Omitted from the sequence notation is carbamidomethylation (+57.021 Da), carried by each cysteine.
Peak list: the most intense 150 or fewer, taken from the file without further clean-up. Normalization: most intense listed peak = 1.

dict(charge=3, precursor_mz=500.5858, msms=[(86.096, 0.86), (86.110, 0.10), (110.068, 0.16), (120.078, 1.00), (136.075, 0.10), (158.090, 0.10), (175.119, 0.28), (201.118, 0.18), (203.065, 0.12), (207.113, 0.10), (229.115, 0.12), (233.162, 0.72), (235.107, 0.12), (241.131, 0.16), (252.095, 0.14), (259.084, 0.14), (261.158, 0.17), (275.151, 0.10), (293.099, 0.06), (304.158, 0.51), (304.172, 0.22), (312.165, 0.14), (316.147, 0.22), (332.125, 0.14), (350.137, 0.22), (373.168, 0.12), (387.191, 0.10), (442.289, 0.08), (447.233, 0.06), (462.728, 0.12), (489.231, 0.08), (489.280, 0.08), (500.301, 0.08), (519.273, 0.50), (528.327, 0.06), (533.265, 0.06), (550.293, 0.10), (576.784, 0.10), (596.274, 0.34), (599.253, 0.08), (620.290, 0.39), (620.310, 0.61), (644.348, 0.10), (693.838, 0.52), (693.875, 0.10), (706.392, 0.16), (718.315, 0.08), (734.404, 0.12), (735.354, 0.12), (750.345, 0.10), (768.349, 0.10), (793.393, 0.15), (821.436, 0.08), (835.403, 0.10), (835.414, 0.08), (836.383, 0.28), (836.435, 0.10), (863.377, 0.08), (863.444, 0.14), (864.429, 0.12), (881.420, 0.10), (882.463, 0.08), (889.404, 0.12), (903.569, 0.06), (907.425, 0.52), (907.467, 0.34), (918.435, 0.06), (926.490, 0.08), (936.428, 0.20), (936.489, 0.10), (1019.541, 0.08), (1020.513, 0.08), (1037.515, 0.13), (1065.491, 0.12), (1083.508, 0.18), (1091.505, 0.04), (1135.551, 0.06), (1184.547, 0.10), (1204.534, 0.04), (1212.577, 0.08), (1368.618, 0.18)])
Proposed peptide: LFSDIATRYEER (99%)
Theoretical neutral mass: 1498.7416 Da | Intensity explained: 55% | Cleavages seen: 8 of 11 | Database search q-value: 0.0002 | Source protein: Large ribosomal subunit protein bL17 (rplQ, P20277) | Protein positions: 83-94 | Organism: Bacillus subtilis
Fragment matches: [(175.119, "y1"), (304.158, "y2"), (596.274, "y4"), (462.728, "y7^2"), (519.273, "y8^2"), (576.784, "y9^2"), (620.310, "y10^2"), (693.838, "y11^2"), (261.158, "b2"), (158.090, "y1-NH3"), (735.354, "y5-NH3"), (835.403, "y6-H2O"), (836.383, "y6-NH3"), (907.425, "y7-NH3"), (1019.541, "y8-H2O"), (1020.513, "y8-NH3"), (1135.551, "y9-NH3"), (233.162, "a2"), (203.065, "int(SD)"), (207.113, "int(FS-CO)"), (235.107, "int(FS)"), (332.125, "int(FSD-H2O)"), (350.137, "int(FSD)"), (387.191, "int(SDIA)"), (86.096, "imm. L/I"), (120.078, "imm. F"), (136.075, "imm. Y")]

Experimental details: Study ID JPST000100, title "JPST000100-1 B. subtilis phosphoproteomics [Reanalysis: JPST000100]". Species: Bacillus subtilis. The sample: extract: phosphopeptide enrichment. Proteolytic enzyme: trypsin. MS/MS acquired on TripleTOF 5600.